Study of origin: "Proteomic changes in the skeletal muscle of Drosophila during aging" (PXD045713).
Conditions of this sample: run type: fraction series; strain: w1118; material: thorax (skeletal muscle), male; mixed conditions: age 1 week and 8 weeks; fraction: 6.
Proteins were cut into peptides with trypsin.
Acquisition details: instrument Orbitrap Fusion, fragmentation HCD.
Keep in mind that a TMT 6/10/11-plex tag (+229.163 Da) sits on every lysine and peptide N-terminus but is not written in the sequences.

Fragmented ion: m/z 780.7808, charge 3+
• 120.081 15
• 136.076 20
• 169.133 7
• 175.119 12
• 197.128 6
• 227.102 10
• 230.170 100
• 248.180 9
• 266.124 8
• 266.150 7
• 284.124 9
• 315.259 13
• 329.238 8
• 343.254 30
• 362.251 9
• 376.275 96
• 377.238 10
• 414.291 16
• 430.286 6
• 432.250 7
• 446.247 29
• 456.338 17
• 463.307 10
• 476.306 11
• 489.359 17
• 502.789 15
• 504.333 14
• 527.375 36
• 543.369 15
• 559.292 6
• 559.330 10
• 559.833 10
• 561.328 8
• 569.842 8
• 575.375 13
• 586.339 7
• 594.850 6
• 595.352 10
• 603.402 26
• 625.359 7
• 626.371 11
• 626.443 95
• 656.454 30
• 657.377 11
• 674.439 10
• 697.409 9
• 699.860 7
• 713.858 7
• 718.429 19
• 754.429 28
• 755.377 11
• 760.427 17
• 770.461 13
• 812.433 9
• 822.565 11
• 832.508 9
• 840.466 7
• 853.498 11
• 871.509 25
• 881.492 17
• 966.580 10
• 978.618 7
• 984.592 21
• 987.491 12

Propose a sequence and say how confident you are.
LPEGQHLLALVQDAYSK
Match confidence: 99%
Could also be: none

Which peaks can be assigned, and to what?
{"230.170": "tag ion", "376.275": "y1", "343.254": "b1", "446.247": "b6++", "754.429": "b5", "136.076": "imm(Y)", "502.789": "b7++", "315.259": "a1", "626.371": "b4", "559.833": "b8++ iso1", "463.307": "y2", "559.330": "b8++", "697.409": "y4", "284.124": "internal PEG", "812.433": "y5", "586.339": "b9-NH3++", "594.850": "b9++"}

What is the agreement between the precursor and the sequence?
Error -2.1 ppm vs. calculated m/z 780.7824.

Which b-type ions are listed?
b1, b4, b5, b6, b7, b8 and b9.